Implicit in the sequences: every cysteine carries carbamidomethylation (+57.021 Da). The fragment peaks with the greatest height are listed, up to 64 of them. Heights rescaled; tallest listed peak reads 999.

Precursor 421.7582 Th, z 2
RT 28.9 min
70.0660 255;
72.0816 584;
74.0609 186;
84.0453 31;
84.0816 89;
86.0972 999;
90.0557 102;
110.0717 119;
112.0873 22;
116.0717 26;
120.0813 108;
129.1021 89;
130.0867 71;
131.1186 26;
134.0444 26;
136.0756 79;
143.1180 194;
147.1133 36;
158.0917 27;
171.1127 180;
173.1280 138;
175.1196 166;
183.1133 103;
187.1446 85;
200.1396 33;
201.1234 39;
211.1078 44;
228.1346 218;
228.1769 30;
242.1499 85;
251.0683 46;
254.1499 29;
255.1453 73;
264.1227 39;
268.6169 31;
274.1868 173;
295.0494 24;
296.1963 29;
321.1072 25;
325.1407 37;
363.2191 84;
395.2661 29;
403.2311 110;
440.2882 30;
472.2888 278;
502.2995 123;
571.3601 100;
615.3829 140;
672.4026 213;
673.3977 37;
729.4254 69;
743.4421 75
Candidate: AVGLVLDR, probability 70% or VQVLVER, probability 10% or VATVSLPR, probability 5%
More than one sequence is compatible with the scan.
Labelled peaks for the leading candidate: [(86.10, "L/I immonium"), (72.08, "V immonium"), (228.13, "b3"), (672.40, "y6"), (143.12, "a2"), (171.11, "b2"), (175.12, "y1"), (615.38, "y5"), (502.30, "y4"), (403.23, "y3"), (200.14, "a3"), (440.29, "b5"), (158.09, "y1-NH3"), (112.09, "R-NH3 immonium")]

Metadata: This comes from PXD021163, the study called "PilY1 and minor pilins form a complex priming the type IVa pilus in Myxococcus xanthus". Species: Myxococcus xanthus DK 1622. The sample: strain: DK1622 derivative. The enzyme used for digestion was trypsin. The mass spectrometer was Q Exactive.